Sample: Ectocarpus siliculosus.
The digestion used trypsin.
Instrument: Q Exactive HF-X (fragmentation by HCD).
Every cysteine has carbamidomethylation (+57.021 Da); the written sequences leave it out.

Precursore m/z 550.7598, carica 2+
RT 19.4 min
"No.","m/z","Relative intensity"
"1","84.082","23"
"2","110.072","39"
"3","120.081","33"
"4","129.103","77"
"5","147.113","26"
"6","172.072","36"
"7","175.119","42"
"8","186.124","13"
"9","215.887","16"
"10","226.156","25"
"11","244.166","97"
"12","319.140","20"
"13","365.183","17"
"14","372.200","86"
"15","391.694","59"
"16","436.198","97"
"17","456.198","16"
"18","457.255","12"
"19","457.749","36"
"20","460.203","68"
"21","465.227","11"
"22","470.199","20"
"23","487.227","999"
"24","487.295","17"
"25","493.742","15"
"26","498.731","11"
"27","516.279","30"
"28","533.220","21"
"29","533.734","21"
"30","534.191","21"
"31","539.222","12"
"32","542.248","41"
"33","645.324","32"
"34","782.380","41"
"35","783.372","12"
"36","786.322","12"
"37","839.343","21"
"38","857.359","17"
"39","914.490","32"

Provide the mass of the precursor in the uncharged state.
That works out to 1099.505 Da: (m/z − 1.00728) × 2.

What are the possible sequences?
NGFHEGGSAPK (near certain, 99%)

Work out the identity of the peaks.
- imm. K-NH3, 84.08
- imm. H, 110.07
- imm. F, 120.08
- y1-H2O, 129.10
- y1, 147.11
- b2, 172.07
- y2-H2O, 226.16
- y2, 244.17
- b3, 319.14
- y8^2+, 391.69
- b4, 456.20
- y9^2+, 465.23
- y10^2+, 493.74
- y6, 516.28
- precursor-NH3^2+, 542.25
- y7, 645.32
- y8, 782.38
- b8, 786.32
- b9-H2O, 839.34
- b9, 857.36

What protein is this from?
Ribosomal protein L37 (Esi_0108_0010, D7FHF6), residues 76 to 86.

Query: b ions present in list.
b2, b3, b4, b8 and b9.